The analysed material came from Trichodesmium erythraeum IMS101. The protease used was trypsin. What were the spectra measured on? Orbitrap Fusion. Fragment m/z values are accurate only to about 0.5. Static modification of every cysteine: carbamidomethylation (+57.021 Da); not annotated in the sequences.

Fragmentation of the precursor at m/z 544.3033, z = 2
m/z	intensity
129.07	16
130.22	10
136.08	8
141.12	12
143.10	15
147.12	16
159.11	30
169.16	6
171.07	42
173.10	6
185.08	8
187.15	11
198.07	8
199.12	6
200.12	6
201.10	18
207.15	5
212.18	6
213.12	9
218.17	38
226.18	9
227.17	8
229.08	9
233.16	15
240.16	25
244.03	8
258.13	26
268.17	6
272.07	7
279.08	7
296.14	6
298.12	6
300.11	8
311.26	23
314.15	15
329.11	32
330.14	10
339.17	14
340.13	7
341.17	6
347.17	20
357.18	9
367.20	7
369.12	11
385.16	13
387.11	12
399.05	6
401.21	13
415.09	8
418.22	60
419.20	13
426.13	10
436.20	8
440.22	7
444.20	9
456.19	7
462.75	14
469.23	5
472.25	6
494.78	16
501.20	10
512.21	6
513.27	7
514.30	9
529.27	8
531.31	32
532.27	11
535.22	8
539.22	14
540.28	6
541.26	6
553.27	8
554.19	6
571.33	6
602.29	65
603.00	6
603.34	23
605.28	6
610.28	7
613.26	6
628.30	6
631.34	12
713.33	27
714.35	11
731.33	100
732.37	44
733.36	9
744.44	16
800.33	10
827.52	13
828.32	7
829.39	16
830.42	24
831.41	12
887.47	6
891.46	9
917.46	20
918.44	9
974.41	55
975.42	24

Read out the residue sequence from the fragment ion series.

Precursor neutral mass is 1086.592 Da (m/z 544.3033, charge state 2+).

From the C-terminus, the y series, with water plus one proton (19.018) as its origin:
y1 147.12: +128.10 = K/Q
y2 218.17: +71.05 = A
y3 347.17: +129.00 = E
y4 418.22: +71.05 = A
y5 531.31: +113.09 = L/I
y6 602.29: +70.98 = A
y7 731.33: +129.04 = E
y8 830.42: +99.09 = V
y9 917.46: +87.04 = S
y10 974.41: +56.95 = G
MH+ - last y ion: 113.19 = L/I

Reading from the N-terminal end, the b series starts at a proton (1.007):
b2 171.07: +170.06 = perhaps A + V, or G + L/I (order unknown)
b3 258.13: +87.06 = S
b4 357.18: +99.05 = V

The peptide matched here is LGSVEAIAEAK; its mass is calculated as 1086.592 Da. The steps do not tell L from I or K from Q, so the letters chosen there are not shown by the ladders.

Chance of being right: 0.99
Peaks accounted for:
y1 147.12
y2 218.17
y3 347.17
y4 418.22
y5 531.31
y6 602.29
y7 731.33
y8 830.42
y9 917.46
y10 974.41
b2 171.07
b3 258.13
b4 357.18
y1-H2O 129.07
y2-NH3 201.10
y4-NH3 401.21
y5-H2O 513.27
y5-NH3 514.30
b3-H2O 240.16
b4-H2O 339.17
b6-H2O 539.22
a2 143.10
a6 529.27
y3-H2O or a4 329.11
prec-H2O++ 535.22
y4 isotope 419.20
y5 isotope 532.27
b6-H2O isotope 540.28
y7 isotope 732.37
y8 isotope 831.41
y9 isotope 918.44
y10 isotope 975.42